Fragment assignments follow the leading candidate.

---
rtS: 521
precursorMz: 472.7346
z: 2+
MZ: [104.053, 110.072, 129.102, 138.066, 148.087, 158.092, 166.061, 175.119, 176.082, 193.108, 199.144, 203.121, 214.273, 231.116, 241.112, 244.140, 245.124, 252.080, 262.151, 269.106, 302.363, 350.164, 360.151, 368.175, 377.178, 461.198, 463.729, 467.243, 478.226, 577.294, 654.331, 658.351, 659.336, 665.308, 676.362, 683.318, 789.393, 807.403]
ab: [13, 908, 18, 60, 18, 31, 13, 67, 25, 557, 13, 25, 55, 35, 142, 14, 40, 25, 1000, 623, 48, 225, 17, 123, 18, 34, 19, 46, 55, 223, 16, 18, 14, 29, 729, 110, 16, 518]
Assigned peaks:
| m/z | ion |
|---|---|
| 262.151 | y2 |
| 110.072 | H immonium |
| 676.362 | y6 |
| 269.106 | b2 |
| 807.403 | y7 |
| 350.164 | b3-H2O |
| 577.294 | y5 |
| 241.112 | a2 |
| 368.175 | b3 |
| 683.318 | b6 |
| 175.119 | y1 |
| 478.226 | y4 |
| 467.243 | b4 |
| 245.124 | y2-NH3 |
| 231.116 | int(MV) |
| 461.198 | y4-NH3 |
| 158.092 | y1-NH3 |
| 665.308 | b6-H2O |
| 203.121 | int(MV-CO) |
| 463.729 | precursor-H2O++ |
| 377.178 | y3 |
| 658.351 | y6-H2O |
| 360.151 | y3-NH3 |
| 789.393 | y7-H2O |
| 659.336 | y6-NH3 |
| 244.140 | y2-H2O |
| 199.144 | int(VV) |
| 104.053 | M immonium |
Ranking:
* HMVVTDSR - 99%
Molecular formula: C38H65N13O13S
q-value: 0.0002
Protein match: Small ribosomal subunit protein bS16 (rpsP, Q5ZYH3)
Position in protein: 18-25
Protein's organism: Legionella pneumophila

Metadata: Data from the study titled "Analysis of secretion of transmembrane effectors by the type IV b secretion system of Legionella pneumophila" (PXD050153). Source organism: Legionella pneumophila. Digestion: trypsin. Precursors were fragmented using HCD; instrument: Q Exactive.